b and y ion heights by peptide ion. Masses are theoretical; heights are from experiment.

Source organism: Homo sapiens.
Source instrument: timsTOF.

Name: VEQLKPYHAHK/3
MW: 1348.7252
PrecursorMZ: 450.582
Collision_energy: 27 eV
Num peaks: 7
355.209 999 y3+
492.268 376 y4+
625.836 715 y10++
655.331 532 y5+
752.384 284 y6+
993.563 330 y8+
1066.568 770 b9+

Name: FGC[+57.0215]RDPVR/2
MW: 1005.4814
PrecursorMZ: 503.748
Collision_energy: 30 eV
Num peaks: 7
371.240 999 y3+
486.267 118 y4+
521.229 215 b4+
636.256 498 b5+
733.309 137 b6+
832.377 104 b7+
859.420 131 y7+

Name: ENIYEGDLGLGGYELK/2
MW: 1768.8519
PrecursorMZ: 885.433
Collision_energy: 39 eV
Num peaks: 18
244.093 715 b2+
357.177 992 b3+
389.239 503 y3+
520.240 773 b4+
552.303 270 y4+
609.324 773 y5+
649.283 401 b5+
666.346 321 y6+
779.430 423 y7+
821.331 401 b7+
836.451 999 y8+
934.415 423 b8+
949.535 438 y9+
991.437 547 b9+
1064.562 343 y10+
1121.584 408 y11+
1250.626 241 y12+
1413.690 284 y13+

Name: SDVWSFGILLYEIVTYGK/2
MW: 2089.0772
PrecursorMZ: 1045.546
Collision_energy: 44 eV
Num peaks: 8
488.214 999 b4+
575.246 876 b5+
680.398 950 y6+
779.336 801 b7+
809.440 358 y7+
892.420 826 b8+
1005.504 567 b9+
1515.846 518 y13+

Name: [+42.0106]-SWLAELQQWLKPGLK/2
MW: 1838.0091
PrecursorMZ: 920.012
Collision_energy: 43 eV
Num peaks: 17
316.129 869 b2+
414.271 633 y4+
429.213 546 b3+
500.250 583 b4+
542.366 217 y5+
629.293 999 b5+
655.450 546 y6+
742.377 254 b6+
841.529 242 y7+
870.436 447 b7+
969.588 403 y8+
998.494 261 b8+
1097.647 552 y9+
1184.573 292 b9+
1210.731 323 y10+
1297.658 292 b10+
1339.773 298 y11+

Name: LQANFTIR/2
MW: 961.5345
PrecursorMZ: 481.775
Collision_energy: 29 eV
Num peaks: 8
242.150 371 b2+
288.203 418 y2+
313.187 161 b3+
389.251 250 y3+
574.298 266 b5+
650.362 179 y5+
721.399 999 y6+
849.458 291 y7+

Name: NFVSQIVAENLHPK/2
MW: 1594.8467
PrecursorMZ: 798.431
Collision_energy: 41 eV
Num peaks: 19
244.166 293 y2+
262.119 483 b2+
361.187 999 b3+
381.224 846 y3+
448.219 301 b4+
494.309 371 y4+
576.278 330 b5+
608.352 376 y5+
689.362 297 b6+
737.394 310 y6+
788.430 190 b7+
808.431 500 y7+
907.500 768 y8+
988.510 264 b9+
1020.584 178 y9+
1102.553 277 b10+
1148.642 206 y10+
1235.674 673 y11+
1334.743 103 y12+

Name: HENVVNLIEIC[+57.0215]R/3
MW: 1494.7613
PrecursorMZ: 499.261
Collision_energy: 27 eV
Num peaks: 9
381.152 338 b3+
448.234 417 y3+
480.220 225 b4+
577.276 798 y4+
690.360 999 y5+
693.331 361 b6+
803.444 206 y6+
806.416 277 b7+
917.487 122 y7+